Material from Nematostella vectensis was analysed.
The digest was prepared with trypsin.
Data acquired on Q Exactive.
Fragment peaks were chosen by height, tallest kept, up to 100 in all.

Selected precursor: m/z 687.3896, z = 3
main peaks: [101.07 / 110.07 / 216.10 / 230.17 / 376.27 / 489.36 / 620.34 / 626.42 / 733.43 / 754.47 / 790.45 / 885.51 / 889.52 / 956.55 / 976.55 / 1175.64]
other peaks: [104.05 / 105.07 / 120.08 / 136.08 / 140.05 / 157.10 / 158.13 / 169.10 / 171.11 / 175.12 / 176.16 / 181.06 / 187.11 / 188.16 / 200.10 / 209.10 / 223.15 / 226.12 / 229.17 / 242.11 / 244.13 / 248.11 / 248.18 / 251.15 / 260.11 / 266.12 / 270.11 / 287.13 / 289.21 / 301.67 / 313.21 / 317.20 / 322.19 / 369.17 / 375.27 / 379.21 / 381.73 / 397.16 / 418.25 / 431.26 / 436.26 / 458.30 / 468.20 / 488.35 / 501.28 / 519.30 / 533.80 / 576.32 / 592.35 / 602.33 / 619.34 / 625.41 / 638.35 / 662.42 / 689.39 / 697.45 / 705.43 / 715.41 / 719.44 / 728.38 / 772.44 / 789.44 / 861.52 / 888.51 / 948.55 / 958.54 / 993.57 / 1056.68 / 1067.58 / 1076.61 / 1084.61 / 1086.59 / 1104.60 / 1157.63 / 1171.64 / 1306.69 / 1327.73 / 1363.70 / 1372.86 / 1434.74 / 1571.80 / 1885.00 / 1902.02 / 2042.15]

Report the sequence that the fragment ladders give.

From precursor m/z 687.3896 and charge 3+, the neutral mass comes to 2059.147 Da.

y ions in order from the C-terminus, measured from water plus a proton (19.018):
y1 376.27: +357.25 = K(+229.16)
y2 489.36: +113.09 = L/I
y3 626.42: +137.06 = H
y4 697.45: +71.03 = A
y5 754.47: +57.02 = G
y6 885.51: +131.04 = M
y7 956.55: +71.04 = A
y8 1084.61: +128.06 = Q
y9 1171.64: +87.03 = S
y? 1327.73: +156.09 = a gap that may be R, or G + V (this step gives no order)
Last y -> MH+ (whole peptide): 732.42 = a stretch that the mass alone does not identify

b ladder as read from the N-terminus, with a proton (1.007) as the base:
b1 317.20: +316.19 = S with the terminal +229.16
b2 418.25: +101.05 = T
b3 519.30: +101.05 = T
b4 620.34: +101.04 = T
b5 733.43: +113.09 = L/I
b6 790.45: +57.02 = G
b7 889.52: +99.07 = V
b8 976.55: +87.03 = S
b9 1104.60: +128.05 = Q
b10 1175.64: +71.04 = A
b11 1306.69: +131.05 = M
b12 1363.70: +57.01 = G
b13 1434.74: +71.04 = A
b14 1571.80: +137.06 = H
From the end of the b ladder to the whole peptide (MH+, less water): 470.34 = a gap that may be K(+229.16) + L/I (this step gives no order)

With a calculated mass of 2059.150 Da, (+229.16)-STTTIGVSQAMGAHLK(+229.16) is the matched peptide. The mass differences alone cannot distinguish L from I.

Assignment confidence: 99%
Ions assigned:
101.07  Q immonium
104.05  M immonium
110.07  H immonium
157.10  internal-GV
169.10  internal-VS-H2O
171.11  internal-IG
187.11  internal-VS
200.10  internal-QA
209.10  internal-AH
216.10  internal-SQ
223.15  internal-HL-CO
226.12  internal-GVS-H2O
230.17  intact tag
244.13  internal-GVS
251.15  internal-HL
260.11  internal-AMG
266.12  internal-GAH
287.13  internal-SQA
289.21  a1
317.20  b1
322.19  internal-AHL
376.27  y1
379.21  internal-GAHL
397.16  internal-MGAH
418.25  b2
489.36  y2
501.28  b3-H2O
519.30  b3
592.35  a4
602.33  b4-H2O
620.34  b4
626.42  y3
697.45  y4
705.43  a5
715.41  b5-H2O
733.43  b5
754.47  y5
772.44  b6-H2O
790.45  b6
861.52  a7
885.51  y6
889.52  b7
948.55  a8
956.55  y7
958.54  b8-H2O
976.55  b8
1067.58  y8-NH3
1076.61  a9
1084.61  y8
1086.59  b9-H2O
1104.60  b9
1157.63  b10-H2O
1171.64  y9
1175.64  b10
1306.69  b11
1327.73  y11
1363.70  b12
1434.74  b13
1571.80  b14